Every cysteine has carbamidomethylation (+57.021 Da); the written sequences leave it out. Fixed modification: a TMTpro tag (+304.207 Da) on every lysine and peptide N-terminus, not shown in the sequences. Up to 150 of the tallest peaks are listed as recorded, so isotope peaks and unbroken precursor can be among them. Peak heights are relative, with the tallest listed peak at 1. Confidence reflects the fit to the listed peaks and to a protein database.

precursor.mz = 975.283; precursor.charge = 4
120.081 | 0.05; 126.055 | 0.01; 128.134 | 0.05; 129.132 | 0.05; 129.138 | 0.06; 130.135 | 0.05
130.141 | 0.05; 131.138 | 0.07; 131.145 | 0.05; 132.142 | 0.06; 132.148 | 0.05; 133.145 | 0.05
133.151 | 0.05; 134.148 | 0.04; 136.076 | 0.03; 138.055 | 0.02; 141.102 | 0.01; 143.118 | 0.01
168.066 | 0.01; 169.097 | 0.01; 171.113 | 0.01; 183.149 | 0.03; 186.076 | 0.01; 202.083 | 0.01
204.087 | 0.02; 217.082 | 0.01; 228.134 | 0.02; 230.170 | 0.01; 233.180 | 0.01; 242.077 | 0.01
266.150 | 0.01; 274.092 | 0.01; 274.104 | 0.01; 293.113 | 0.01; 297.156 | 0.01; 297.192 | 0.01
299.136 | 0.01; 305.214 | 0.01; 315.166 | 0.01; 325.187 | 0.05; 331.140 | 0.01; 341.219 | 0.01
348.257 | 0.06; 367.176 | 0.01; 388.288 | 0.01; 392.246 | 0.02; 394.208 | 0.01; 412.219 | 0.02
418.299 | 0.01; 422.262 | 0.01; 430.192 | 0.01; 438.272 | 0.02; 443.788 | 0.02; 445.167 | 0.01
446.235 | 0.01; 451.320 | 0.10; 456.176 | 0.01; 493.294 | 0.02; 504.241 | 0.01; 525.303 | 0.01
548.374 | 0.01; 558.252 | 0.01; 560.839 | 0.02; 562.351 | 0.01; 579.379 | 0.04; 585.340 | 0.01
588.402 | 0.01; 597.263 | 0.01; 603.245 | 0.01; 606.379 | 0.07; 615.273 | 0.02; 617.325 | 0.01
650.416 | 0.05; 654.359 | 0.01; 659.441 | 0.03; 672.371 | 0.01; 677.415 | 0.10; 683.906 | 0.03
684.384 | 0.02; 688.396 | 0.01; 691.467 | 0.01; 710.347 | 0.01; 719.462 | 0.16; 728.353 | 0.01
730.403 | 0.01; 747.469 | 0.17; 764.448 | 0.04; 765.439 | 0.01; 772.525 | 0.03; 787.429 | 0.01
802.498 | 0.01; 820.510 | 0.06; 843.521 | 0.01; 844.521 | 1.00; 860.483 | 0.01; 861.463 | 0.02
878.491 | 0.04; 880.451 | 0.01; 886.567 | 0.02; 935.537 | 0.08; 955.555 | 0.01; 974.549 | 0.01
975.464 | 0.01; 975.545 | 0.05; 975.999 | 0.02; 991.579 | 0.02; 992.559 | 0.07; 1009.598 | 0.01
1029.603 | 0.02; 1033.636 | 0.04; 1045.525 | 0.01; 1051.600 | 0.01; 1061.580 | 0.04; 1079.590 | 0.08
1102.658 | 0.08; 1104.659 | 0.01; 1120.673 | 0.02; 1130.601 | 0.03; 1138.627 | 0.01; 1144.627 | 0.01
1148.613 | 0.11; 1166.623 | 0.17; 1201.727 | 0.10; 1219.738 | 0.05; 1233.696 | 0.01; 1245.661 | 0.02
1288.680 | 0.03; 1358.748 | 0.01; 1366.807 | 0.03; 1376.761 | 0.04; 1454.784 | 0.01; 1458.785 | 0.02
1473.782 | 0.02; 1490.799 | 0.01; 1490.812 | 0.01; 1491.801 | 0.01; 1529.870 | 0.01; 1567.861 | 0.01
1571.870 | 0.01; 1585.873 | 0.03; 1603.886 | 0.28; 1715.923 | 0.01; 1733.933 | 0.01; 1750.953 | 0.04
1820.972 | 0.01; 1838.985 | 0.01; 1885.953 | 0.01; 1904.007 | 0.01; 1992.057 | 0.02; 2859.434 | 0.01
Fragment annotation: [(120.08, "imm. F"), (128.13, "reporter"), (129.13, "reporter"), (129.14, "reporter"), (130.14, "reporter"), (130.14, "reporter"), (131.14, "reporter"), (131.15, "reporter"), (132.14, "reporter"), (132.15, "reporter"), (133.15, "reporter"), (133.15, "reporter"), (134.15, "reporter"), (141.10, "internal PA-CO"), (143.12, "internal GL-CO"), (169.10, "internal PA"), (171.11, "internal GL"), (217.08, "internal TD"), (228.13, "internal IN"), (266.15, "internal PPA"), (274.10, "internal TDG"), (297.16, "internal PAQ"), (305.21, "intact tag"), (315.17, "internal GLGS"), (325.19, "internal PIN"), (341.22, "internal INL"), (392.25, "b1"), (394.21, "internal QPPA"), (412.22, "internal SPIN"), (438.27, "internal PINL"), (451.32, "y1"), (493.29, "b2"), (562.35, "y2-NH3"), (579.38, "y2"), (585.34, "internal PINLF"), (606.38, "b3"), (650.42, "y3"), (672.37, "internal PINLFS"), (691.47, "a4"), (719.46, "b4"), (747.47, "y4"), (802.50, "b5-H2O"), (820.51, "b5"), (844.52, "y5"), (935.54, "b6"), (955.56, "y6-NH3"), (992.56, "b7"), (1029.60, "y7"), (1051.60, "a8"), (1061.58, "b8-H2O"), (1079.59, "b8"), (1138.63, "a9"), (1144.63, "y8"), (1148.61, "b9-H2O"), (1166.62, "b9"), (1245.66, "b10-H2O"), (1288.68, "y10"), (1358.75, "b11-H2O"), (1376.76, "b11"), (1458.79, "y12"), (1473.78, "b12-NH3"), (1490.80, "b12"), (1491.80, "b12 M+1"), (1571.87, "y13"), (1585.87, "b13-H2O"), (1603.89, "b13"), (1733.93, "b14-NH3"), (1750.95, "b14"), (1820.97, "b15-NH3"), (1992.06, "b17-H2O")]
Putative peptide: STLITDGSSPINLFSTAFGLLGLGSDGQPPAQK, 99%
Chemical formula: C162[13C]14H283N39[15N]4O55; Calculated mass: 3897.1021 Da; Bonds covered: 23 of 32; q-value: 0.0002; Protein's organism: Rattus norvegicus
Another precursor seems to contribute: LGLALNFSVFYYEILNSPEK (3+, m/z 975.88): b3 588.40, b4 659.44, y3 677.42, y4 764.45, b5 772.53, y5 878.49, b6 886.57, y6 991.58, b7 1033.64, y7 1104.66, b8 1120.67, b9 1219.74, y8 1233.70, b10 1366.81, b11 1529.87

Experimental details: Sample organism: Rattus norvegicus. Conditions of this sample: material: hippocampus; time: aged (70 weeks old at start); tmt mix: ethanol gavage and water gavage rats; fraction: 1. Enzymatic digestion was performed using trypsin. The instrument in this experiment was Q Exactive HF.